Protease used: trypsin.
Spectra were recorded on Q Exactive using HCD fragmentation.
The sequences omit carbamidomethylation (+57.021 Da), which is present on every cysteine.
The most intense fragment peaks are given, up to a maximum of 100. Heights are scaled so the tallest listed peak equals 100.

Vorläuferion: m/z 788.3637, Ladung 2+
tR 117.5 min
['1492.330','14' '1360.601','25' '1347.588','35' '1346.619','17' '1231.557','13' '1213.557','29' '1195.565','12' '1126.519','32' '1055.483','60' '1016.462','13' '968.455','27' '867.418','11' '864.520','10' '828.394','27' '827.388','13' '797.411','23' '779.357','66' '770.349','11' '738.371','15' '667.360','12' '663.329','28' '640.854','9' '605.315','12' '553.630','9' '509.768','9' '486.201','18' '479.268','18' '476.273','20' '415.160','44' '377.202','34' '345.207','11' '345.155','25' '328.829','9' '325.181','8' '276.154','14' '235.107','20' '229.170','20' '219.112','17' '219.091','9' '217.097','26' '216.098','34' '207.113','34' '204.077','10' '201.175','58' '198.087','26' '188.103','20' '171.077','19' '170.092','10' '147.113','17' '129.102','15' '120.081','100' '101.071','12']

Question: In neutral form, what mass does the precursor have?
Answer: By the relation M = (m/z − 1.00728) × 2, M is 1574.713 Da.

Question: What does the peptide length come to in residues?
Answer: Residue count: 14.

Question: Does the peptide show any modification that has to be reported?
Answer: Negative.

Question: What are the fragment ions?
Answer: y(1) +K at 147.113 | y(2) +E at 276.154 | y(3) +T at 377.202 | y(4) +V at 476.273 | y(6) +FD at 738.371 | y(7) +E at 867.418 | y(8) +T at 968.455 | y(9) +S at 1055.483 | y(10) +A at 1126.519 | y(11) +S at 1213.557 | y(12) +F at 1360.601 | b(2) +QS at 216.098 | y(1)-H2O at 129.102 | y(11)-H2O at 1195.565 | b(2)-H2O at 198.087 | b(3)-H2O at 345.155 | a(1) at 101.071 | a(2) at 188.103 | prec-H2O(2+) at 779.357 | internal SF-CO at 207.113 | internal SF-H2O at 217.097 | internal SF at 235.107 | Imm-F at 120.081

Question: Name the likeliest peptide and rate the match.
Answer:
1. QSFSASTEFDVTEK, firm